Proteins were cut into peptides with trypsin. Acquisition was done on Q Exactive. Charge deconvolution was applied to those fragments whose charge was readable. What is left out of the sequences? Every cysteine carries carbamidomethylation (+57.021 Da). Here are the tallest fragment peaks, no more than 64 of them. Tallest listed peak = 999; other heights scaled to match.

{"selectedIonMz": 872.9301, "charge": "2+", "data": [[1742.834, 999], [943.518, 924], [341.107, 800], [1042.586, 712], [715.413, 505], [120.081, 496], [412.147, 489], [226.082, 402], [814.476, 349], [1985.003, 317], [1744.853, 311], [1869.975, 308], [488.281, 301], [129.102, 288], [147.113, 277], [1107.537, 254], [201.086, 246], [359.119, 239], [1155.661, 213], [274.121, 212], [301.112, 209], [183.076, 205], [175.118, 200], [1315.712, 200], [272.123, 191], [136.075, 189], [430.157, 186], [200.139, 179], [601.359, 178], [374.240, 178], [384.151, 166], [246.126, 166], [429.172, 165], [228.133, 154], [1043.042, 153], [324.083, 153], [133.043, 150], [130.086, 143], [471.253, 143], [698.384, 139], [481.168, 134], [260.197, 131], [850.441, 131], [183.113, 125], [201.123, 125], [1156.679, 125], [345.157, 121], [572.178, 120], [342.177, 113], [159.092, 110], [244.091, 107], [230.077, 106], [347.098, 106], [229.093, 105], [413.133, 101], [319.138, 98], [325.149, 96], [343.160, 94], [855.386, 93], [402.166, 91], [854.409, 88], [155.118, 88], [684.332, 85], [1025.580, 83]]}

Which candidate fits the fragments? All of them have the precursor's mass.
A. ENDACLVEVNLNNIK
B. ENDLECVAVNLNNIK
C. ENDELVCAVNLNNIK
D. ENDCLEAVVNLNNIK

The answer is A, ENDACLVEVNLNNIK.

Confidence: 99%
Assigned peaks: {"y1-H2O": 129.102, "y1-NH3": 130.086, "imm. C(cam)": 133.043, "y1": 147.113, "internal NL-CO": 200.139, "b2-H2O": 226.082, "internal NL": 228.133, "internal NN": 229.093, "internal ND": 230.077, "b2": 244.091, "internal CL-CO": 246.126, "y2": 260.197, "internal CL": 274.121, "internal NDA": 301.112, "internal EVN-H2O": 325.149, "b3-H2O": 341.107, "internal NLN": 342.177, "internal EVN": 343.160, "internal ACL": 345.157, "internal DAC": 347.098, "b3": 359.119, "y3": 374.240, "b4-H2O": 412.147, "b4-NH3": 413.133, "b4": 430.157, "y4-NH3": 471.253, "y4": 488.281, "b5-H2O": 572.178, "y5": 601.359, "y6-NH3": 698.384, "y6": 715.413, "y7": 814.476, "y8": 943.518, "y9": 1042.586, "y10": 1155.661, "y11": 1315.712, "precursor": 1744.853}